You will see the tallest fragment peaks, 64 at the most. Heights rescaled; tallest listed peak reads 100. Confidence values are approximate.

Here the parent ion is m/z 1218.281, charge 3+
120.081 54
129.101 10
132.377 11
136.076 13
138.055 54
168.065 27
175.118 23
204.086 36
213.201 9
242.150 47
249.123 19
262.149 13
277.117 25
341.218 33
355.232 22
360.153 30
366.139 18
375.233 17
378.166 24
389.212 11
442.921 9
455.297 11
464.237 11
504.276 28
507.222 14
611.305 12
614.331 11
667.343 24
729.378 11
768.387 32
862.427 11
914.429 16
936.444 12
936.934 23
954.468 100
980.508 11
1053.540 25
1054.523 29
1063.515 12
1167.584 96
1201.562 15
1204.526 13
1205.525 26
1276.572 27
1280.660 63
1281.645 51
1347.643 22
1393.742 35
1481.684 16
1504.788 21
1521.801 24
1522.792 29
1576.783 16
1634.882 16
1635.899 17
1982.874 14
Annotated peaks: 175.12 is y1 +R | 262.15 is y2 +S | 375.23 is y3 +L | 504.28 is y4 +E | 667.34 is y5 +Y | 768.39 is y6 +T | 954.47 is y7 +W | 1053.54 is y8 +V | 1167.58 is y9 +N | 1280.66 is y10 +L | 1393.74 is y11 +L | 1521.80 is y12 +Q | 1634.88 is y13 +I | 277.12 is b2 +FE | 378.17 is b3 +T | 936.44 is b16++ | 1504.79 is y12-NH3 | 360.15 is b3-H2O | 507.22 is b4-H2O | 249.12 is a2 | 355.23 is internal-IQL | 120.08 is immonium F | 136.08 is immonium Y | 1522.79 is y12 iso1 | 1635.90 is y13 iso1
Candidates, best first: {"FETFPTSVTKDDLENFFIQLLNVWTYELSR": "confident, 99%"}
Modified residues: none | Formula: C171H250N38O51 | Matched intensity: 55% | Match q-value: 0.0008 | From protein: UDP-glucuronosyltransferase (Ugt2b37, Q8VCN3) | Organism: Mus musculus | Precursor neutral mass: 3651.821 Da
Likely interfering peptide: GALVLGYEGWLAGYQMNFETSK [z=2] - 242.15 is b3 | 341.22 is b4 | 464.24 is y4 | 611.31 is y5 | 1204.53 is y10

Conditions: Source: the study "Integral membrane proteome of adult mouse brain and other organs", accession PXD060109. Sample: Mus musculus. Peptides were generated by digestion with trypsin.